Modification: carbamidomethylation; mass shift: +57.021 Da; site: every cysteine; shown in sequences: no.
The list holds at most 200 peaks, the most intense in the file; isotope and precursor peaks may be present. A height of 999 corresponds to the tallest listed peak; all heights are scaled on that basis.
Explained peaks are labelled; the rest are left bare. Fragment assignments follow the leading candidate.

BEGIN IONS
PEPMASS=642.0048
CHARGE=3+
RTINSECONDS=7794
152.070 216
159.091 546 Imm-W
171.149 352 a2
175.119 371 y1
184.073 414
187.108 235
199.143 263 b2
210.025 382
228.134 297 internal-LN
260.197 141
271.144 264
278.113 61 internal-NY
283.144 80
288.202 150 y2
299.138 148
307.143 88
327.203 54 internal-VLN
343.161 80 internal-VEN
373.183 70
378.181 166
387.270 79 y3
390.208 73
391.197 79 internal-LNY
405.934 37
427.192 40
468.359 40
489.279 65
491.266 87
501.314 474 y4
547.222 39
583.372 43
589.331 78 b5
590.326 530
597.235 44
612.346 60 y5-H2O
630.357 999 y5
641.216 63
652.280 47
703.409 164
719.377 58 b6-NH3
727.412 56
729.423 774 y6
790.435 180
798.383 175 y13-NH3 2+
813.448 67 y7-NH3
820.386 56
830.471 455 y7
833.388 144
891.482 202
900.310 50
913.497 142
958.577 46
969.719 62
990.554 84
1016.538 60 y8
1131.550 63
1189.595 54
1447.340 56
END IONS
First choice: VVLNYFGDWTVENVLR
ID confidence: almost certain, 99%
Could also be: none
PTMs: none
Formula: C90H134N22O25
Theoretical neutral mass: 1922.9890 Da
Intensity explained: 54%
Backbone bonds with an ion: 10 of 15
Order not fixed by the main ion series: L3-Y5, F6-D8
Further peaks fit a co-eluting peptide: VDLLDTYIVTSITVTNR, 3+, precursor 641.69. Ions: y3 390.208, y4 489.279, y5 590.326, y6 703.409, y7 790.435, y8 891.482, y9 990.554

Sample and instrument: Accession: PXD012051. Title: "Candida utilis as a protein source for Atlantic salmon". Material from Salmo salar was analysed. Experimental condition: material: blood plasma. Protease for the digest: trypsin. Run on Q Exactive.